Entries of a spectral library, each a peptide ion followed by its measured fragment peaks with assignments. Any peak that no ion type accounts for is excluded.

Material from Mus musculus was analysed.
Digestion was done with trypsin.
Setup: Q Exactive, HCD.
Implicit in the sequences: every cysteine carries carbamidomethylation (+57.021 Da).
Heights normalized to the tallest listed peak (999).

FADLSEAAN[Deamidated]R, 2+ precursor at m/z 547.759
mass=84.045;height=184 imm(E-H2O)
mass=86.097;height=769 imm(L/I)
mass=88.040;height=43 imm(D)
mass=102.055;height=78 imm(E)
mass=112.087;height=89 imm(R-NH3)
mass=120.081;height=999 imm(F)
mass=158.092;height=41 y1-NH3
mass=175.118;height=412 y1
mass=191.117;height=291 a2
mass=201.123;height=162 internal LS
mass=219.112;height=210 b2
mass=288.119;height=41 internal SEA
mass=334.139;height=337 b3
mass=432.219;height=173 y4
mass=561.261;height=87 y5
mass=648.293;height=459 y6
mass=761.376;height=185 y7
mass=876.403;height=323 y8
mass=947.440;height=118 y9
ID confidence: 99%

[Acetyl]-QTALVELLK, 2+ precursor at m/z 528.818
mass=84.045;height=79 imm(E-H2O)
mass=84.081;height=113 imm(K-NH3)
mass=86.097;height=999 imm(L/I)
mass=101.071;height=59 imm(Q)
mass=102.055;height=43 imm(E)
mass=129.102;height=112 y1-H2O
mass=130.086;height=66 y1-NH3
mass=143.081;height=88 a1
mass=147.112;height=149 y1
mass=244.128;height=30 a2
mass=255.097;height=48 b2-NH3
mass=260.196;height=89 y2
mass=326.134;height=54 b3-NH3
mass=342.202;height=125 internal LVE
mass=373.281;height=65 y3
mass=413.238;height=30 internal ALVE
mass=502.323;height=87 y4
mass=519.813;height=63 parent-H2O(2+)
mass=601.391;height=127 y5
mass=714.474;height=102 y6
mass=785.513;height=144 y7
mass=886.557;height=32 y8
ID confidence: 90%